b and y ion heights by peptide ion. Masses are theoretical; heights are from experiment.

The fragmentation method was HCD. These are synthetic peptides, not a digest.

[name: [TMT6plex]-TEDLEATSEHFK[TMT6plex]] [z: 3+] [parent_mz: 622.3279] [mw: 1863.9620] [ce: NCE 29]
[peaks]
523.344 : 100 [y2]
330.705 : 89 [y3 2+]
671.820 : 61 [b10 2+]
376.276 : 56 [y1]
660.403 : 53 [y3]
817.414 : 34 [b5]
1205.573 : 30 [b9]
524.785 : 26 [y7 2+]
575.287 : 23 [b3]
438.742 : 22 [y5 2+]
645.848 : 22 [y9 2+]
888.451 : 21 [b6]
489.266 : 20 [y6 2+]
688.371 : 16 [b4]
745.354 : 16 [b11 2+]
395.226 : 13 [y4 2+]
789.446 : 11 [y4]
876.478 : 10 [y5]
989.499 : 10 [b7]
1076.531 : 6 [b8]
977.525 : 5 [y6]
703.362 : 4 [y10 2+]
460.260 : 3 [b2]
589.306 : 3 [y8 2+]
1048.562 : 3 [y7]
1177.605 : 3 [y8]
767.883 : 2 [y11 2+]

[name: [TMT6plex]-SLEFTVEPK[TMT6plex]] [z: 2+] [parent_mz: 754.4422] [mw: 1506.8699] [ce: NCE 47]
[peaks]
317.202 : 100 [b1]
473.328 : 66 [y2]
559.329 : 57 [b3]
430.286 : 32 [b2]
376.276 : 28 [y1]
706.397 : 23 [b4]
807.445 : 16 [b5]
602.371 : 4 [y3]
906.513 : 3 [b6]
701.440 : 1 [y4]
802.487 : 1 [y5]
1035.556 : 1 [b7]

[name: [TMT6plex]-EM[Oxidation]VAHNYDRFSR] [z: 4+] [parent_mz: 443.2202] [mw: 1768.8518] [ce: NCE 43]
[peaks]
359.213 : 100 [b1]
479.230 : 47 [y7 2+]
506.248 : 35 [b2]
283.164 : 29 [y4 2+]
175.119 : 24 [y1]
547.760 : 24 [y8 2+]
409.219 : 21 [y3]
365.509 : 17 [y8 3+]
583.279 : 15 [y9 2+]
422.209 : 14 [y6 2+]
262.151 : 13 [y2]
605.317 : 8 [b3]
471.223 : 6 [y11 3+]
340.677 : 4 [y5 2+]
565.320 : 4 [y4]
676.354 : 3 [b4]
389.188 : 2 [y9 3+]
464.231 : 2 [b6 2+]
632.813 : 2 [y10 2+]
407.210 : 1 [b5 2+]

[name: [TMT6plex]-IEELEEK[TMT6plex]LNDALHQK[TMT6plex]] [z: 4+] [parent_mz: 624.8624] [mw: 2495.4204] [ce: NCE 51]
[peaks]
504.334 : 100 [y2]
601.339 : 89 [b3]
376.276 : 80 [y1]
472.297 : 48 [b2]
836.464 : 36 [b10 2+]
843.466 : 34 [b5]
343.254 : 33 [b1]
714.424 : 33 [b4]
641.393 : 26 [y3]
665.387 : 26 [b7 2+]
321.200 : 20 [y3 2+]
972.509 : 18 [b6]
778.950 : 8 [b9 2+]
721.929 : 4 [b8 2+]
754.477 : 2 [y4]
871.982 : 2 [b11 2+]
314.185 : 1 [y6 3+]

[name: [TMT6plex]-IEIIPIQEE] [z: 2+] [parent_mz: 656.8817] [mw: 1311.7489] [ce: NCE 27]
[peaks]
698.465 : 100 [b4]
908.602 : 38 [b6]
1036.660 : 23 [b7]
615.298 : 20 [y5]
585.381 : 15 [b3]
277.103 : 6 [y2]
405.162 : 6 [y3]
148.060 : 5 [y1]
795.518 : 4 [b5]
472.297 : 3 [b2]
343.254 : 1 [b1]

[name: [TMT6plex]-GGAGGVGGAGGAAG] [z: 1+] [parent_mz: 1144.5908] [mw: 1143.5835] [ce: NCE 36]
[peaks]
529.293 : 100 [b5]
742.405 : 56 [b8]
628.362 : 55 [b6]
685.383 : 39 [b7]
415.250 : 35 [b3]
927.485 : 35 [b11]
472.272 : 33 [b4]
813.442 : 30 [b9]
998.522 : 28 [b12]
870.463 : 26 [b10]
344.213 : 20 [b2]
287.192 : 19 [b1]
1069.559 : 10 [b13]
517.237 : 3 [y8]

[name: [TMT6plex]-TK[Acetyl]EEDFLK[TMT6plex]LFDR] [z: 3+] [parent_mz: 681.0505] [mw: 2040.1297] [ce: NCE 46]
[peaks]
175.119 : 100 [y1]
874.436 : 34 [b5]
501.323 : 21 [b2]
630.366 : 17 [b3]
331.218 : 16 [b1]
584.358 : 13 [y7 2+]
437.214 : 10 [y3]
550.298 : 10 [y4]
1021.504 : 9 [b6]
759.409 : 8 [b4]
290.146 : 7 [y2]
746.427 : 6 [b8 2+]
1134.588 : 5 [b7]
315.687 : 2 [b3 2+]
510.824 : 2 [y6 2+]
907.556 : 2 [y5]
934.016 : 2 [b11 2+]
1167.709 : 2 [y7]
251.165 : 1 [b2 2+]
855.967 : 1 [y11 2+]
1282.736 : 1 [y8]
1411.778 : 1 [y9]

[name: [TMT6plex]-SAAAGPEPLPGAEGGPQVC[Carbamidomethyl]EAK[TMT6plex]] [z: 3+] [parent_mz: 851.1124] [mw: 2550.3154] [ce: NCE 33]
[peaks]
764.885 : 100 [y13 2+]
813.430 : 93 [b7]
1023.567 : 74 [b9]
736.386 : 70 [y4]
587.335 : 45 [b5]
530.314 : 31 [b4]
835.455 : 28 [y5]
530.787 : 26 [y7 2+]
376.276 : 25 [y1]
447.313 : 24 [y2]
1060.566 : 24 [y7]
1174.609 : 18 [y9]
459.276 : 17 [b3]
576.355 : 15 [y3]
1528.763 : 14 [y13]
910.483 : 11 [b8]
1117.587 : 9 [y8]
1303.651 : 7 [y10]
388.239 : 6 [b2]
869.953 : 5 [y15 2+]
559.297 : 4 [y8 2+]
587.808 : 4 [y9 2+]
963.513 : 4 [y6]
1377.721 : 4 [b13]
1491.764 : 4 [b15]
317.202 : 3 [b1]
1431.710 : 3 [y12]
716.359 : 2 [y12 2+]
821.427 : 2 [y14 2+]
1177.641 : 2 [b11]
1248.679 : 2 [b12]
1374.688 : 2 [y11]
1434.743 : 2 [b14]
482.260 : 1 [y6 2+]
652.329 : 1 [y10 2+]
684.388 : 1 [b6]
687.848 : 1 [y11 2+]

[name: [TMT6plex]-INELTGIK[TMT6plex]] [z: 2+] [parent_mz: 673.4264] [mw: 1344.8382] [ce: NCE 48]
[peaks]
376.276 : 100 [y1]
343.254 : 93 [b1]
586.340 : 88 [b3]
457.297 : 72 [b2]
546.381 : 34 [y3]
647.429 : 24 [y4]
699.424 : 21 [b4]
489.360 : 15 [y2]
857.493 : 12 [b6]
800.472 : 10 [b5]
760.513 : 8 [y5]
889.556 : 3 [y6]
1003.599 : 3 [y7]
970.577 : 1 [b7]

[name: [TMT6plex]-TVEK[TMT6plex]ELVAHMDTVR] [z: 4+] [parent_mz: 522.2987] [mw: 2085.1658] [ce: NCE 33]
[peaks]
664.913 : 100 [b8 2+]
629.395 : 71 [b7 2+]
579.860 : 66 [b6 2+]
523.318 : 58 [b5 2+]
621.302 : 54 [y5]
490.262 : 29 [y4]
379.684 : 27 [y6 2+]
758.361 : 20 [y6]
829.398 : 16 [y7]
375.235 : 14 [y3]
175.119 : 13 [y1]
458.797 : 11 [b4 2+]
571.320 : 10 [b11 3+]
415.203 : 9 [y7 2+]
489.297 : 8 [b9 3+]
331.218 : 3 [b1]
733.443 : 3 [b9 2+]
928.467 : 3 [y8]
430.286 : 2 [b2]
464.737 : 2 [y8 2+]
559.329 : 2 [b3]
605.003 : 2 [b12 3+]
274.187 : 1 [y2]
521.279 : 1 [y9 2+]
532.978 : 1 [b10 3+]

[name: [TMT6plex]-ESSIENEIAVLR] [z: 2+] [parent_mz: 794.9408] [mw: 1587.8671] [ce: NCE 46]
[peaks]
175.119 : 100 [y1]
775.404 : 64 [b5]
533.277 : 62 [b3]
646.361 : 46 [b4]
1018.489 : 46 [b7]
889.446 : 43 [b6]
359.213 : 39 [b1]
446.245 : 26 [b2]
571.393 : 20 [y5]
288.203 : 14 [y2]
814.478 : 12 [y7]
458.309 : 9 [y4]
1230.669 : 8 [y11]
387.271 : 7 [y3]
943.521 : 5 [y8]
1143.637 : 5 [y10]
700.435 : 4 [y6]
1131.573 : 4 [b8]
1414.763 : 3 [b11]
1056.605 : 2 [y9]
1202.610 : 2 [b9]